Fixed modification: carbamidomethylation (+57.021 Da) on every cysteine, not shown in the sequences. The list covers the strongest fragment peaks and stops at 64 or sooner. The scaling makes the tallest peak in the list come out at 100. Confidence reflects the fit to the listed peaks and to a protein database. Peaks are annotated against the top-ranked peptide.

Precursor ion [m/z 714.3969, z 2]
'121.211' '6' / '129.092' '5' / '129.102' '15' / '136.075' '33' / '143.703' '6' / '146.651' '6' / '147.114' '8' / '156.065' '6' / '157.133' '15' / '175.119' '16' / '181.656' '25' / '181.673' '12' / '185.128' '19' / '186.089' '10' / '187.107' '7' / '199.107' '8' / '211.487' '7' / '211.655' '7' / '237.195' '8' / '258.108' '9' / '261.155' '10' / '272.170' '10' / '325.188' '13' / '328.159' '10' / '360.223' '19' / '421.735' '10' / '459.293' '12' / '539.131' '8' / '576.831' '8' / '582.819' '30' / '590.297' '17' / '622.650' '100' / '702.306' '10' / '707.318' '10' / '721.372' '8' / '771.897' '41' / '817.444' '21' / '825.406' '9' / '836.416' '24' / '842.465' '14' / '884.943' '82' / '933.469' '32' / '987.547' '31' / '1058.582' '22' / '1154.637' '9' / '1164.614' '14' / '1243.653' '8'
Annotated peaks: 147.114 = y1; 261.155 = y2; 360.223 = y3; 459.293 = y4; 817.444 = y8; 987.547 = y10; 1058.582 = y11; 1243.653 = y13; 185.128 = b2; 129.102 = y1-H2O; 157.133 = a2; 328.159 = internal AANA
Top hit: IAANAGLDGSVVVNK (99%)
Mods: none; Elemental formula: C61H106N18O21; Monoisotopic mass: 1426.7780 Da; Mass error: +0.9 ppm; Matched intensity: 23%; Protein: Chaperonin GroEL 1 (groEL1, P9WPE9); Protein positions: 454-468; Measured neutral mass: 1426.779 Da; Specificity: one end was not made by the enzyme

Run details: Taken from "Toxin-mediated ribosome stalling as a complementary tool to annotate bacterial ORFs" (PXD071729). Sample from Mycobacterium tuberculosis H37Rv. Peptides were produced with trypsin as the protease. The spectra were recorded on Orbitrap Eclipse.